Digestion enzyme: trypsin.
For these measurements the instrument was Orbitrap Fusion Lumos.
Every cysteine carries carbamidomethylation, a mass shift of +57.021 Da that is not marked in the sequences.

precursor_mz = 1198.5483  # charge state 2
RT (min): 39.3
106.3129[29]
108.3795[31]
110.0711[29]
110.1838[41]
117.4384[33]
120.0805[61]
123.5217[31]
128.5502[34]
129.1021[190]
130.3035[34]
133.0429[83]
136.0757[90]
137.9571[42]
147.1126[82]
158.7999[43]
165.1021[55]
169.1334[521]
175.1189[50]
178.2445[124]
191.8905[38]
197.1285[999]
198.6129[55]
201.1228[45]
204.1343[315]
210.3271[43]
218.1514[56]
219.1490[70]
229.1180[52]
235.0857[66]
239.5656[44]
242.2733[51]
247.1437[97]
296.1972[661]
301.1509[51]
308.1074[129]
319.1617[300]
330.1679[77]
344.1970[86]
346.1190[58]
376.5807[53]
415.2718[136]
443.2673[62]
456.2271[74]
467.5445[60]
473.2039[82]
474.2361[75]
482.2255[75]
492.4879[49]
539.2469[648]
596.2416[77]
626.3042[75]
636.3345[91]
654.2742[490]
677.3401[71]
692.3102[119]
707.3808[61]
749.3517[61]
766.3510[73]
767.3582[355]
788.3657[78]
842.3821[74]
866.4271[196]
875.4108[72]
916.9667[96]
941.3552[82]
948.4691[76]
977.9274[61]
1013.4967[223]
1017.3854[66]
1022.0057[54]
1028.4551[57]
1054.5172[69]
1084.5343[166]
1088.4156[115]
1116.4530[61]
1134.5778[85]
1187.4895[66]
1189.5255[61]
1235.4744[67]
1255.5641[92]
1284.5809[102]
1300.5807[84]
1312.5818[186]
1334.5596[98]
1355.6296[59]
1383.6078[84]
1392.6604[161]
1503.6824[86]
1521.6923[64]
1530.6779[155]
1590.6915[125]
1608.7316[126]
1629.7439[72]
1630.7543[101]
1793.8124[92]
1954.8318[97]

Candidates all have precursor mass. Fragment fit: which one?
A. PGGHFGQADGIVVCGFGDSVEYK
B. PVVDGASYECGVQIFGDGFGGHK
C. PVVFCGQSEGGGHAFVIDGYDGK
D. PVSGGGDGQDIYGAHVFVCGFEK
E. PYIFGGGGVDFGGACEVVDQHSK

Answer: C
Matched ions (b and y): 1 for A, 4 for B, 23 for C, 3 for D and 2 for E.

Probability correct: 0.99
Peak identities: 147.1126 = y1, 204.1343 = y2, 319.1617 = y3, 482.2255 = y4, 539.2469 = y5, 654.2742 = y6, 767.3582 = y7, 866.4271 = y8, 1013.4967 = y9, 1084.5343 = y10, 1392.6604 = y14, 1521.6923 = y15, 1608.7316 = y16, 1793.8124 = y18, 197.1285 = b2, 296.1972 = b3, 443.2673 = b4, 875.4108 = b8, 1312.5818 = b13, 1383.6078 = b14, 692.3102 = b14(2+), 1530.6779 = b15, 1629.7439 = b16, 129.1021 = y1-H2O, 301.1509 = y3-H2O, 749.3517 = y7-H2O, 1503.6824 = y15-H2O, 169.1334 = a2, 415.2718 = a4, 1284.5809 = a13, 201.1228 = int. ID-CO, 219.1490 = int. VF-CO, 229.1180 = int. ID, 247.1437 = int. VF, 308.1074 = int. FC, 346.1190 = int. CGQ, 110.0711 = imm(H), 120.0805 = imm(F), 133.0429 = imm(C(cam)), 136.0757 = imm(Y), 1630.7543 = b16 iso1